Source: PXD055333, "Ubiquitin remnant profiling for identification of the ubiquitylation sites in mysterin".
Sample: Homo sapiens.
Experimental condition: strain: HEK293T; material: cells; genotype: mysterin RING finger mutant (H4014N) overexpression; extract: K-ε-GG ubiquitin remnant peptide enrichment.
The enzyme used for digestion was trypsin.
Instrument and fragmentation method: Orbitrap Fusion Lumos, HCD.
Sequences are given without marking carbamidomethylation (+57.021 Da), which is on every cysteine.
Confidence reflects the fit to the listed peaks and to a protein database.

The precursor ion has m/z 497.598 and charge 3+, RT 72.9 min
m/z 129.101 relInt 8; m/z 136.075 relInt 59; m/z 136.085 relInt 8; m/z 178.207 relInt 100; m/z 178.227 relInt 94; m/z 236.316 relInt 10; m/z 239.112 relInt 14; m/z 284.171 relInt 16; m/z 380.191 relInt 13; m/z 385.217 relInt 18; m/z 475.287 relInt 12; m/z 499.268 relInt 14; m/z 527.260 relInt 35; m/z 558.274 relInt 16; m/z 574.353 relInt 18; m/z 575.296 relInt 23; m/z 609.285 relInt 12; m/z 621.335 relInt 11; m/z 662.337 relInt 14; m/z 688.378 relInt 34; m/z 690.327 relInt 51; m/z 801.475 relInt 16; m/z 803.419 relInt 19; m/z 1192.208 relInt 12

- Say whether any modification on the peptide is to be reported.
  Yes, report oxidation to kynurenine on W8.

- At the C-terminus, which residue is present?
  K, that is, lysine.

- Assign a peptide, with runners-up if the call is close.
  HLEFYLLW[Trp->Kynurenin]THK
ID confidence: 0.90

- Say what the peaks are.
  284.171 = y2, 385.217 = y3, 575.296 = y4, 688.378 = y5, 801.475 = y6, 380.191 = b3, 527.260 = b4, 690.327 = b5, 803.419 = b6, 129.101 = y1-H2O, 558.274 = y4-NH3, 499.268 = a4, 239.112 = int TH, 136.075 = imm Y